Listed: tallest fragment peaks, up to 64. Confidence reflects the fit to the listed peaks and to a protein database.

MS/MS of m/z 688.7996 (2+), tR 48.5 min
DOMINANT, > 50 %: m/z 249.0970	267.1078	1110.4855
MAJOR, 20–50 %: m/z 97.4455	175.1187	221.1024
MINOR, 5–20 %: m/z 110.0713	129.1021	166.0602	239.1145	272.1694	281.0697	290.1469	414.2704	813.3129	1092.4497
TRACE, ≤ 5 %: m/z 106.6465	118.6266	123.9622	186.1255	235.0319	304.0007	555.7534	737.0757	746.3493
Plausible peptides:
  EHPSLAYC(cam)EDR [0.90]
PTMs: carbamidomethylation on C8
Chemical formula: C57H85N17O21S
Precursor error: +1.4 ppm
Share of listed intensity explained: 68%
Bonds covered: 4 of 10
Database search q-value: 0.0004
Order not shown by the fragments: E1-H2, P3-L5, A6-E9
Fragment annotation:
y1	175.1187
y2	290.1469
y6	813.3129
y9	1110.4855
y9++	555.7534
b2	267.1078
b2-H2O	249.0970
a2	239.1145
H immonium	110.0713

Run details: Sample from Mus musculus. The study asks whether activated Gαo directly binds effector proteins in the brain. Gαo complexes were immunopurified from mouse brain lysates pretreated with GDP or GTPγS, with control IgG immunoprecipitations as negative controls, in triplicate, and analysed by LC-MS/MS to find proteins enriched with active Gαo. Sample details: material: whole brain lysate immunoprecipitate; treatment: control IgG IP; extract: gel plug in-gel tryptic digest. The protease here was trypsin. Spectra were recorded on Q Exactive Plus using HCD fragmentation.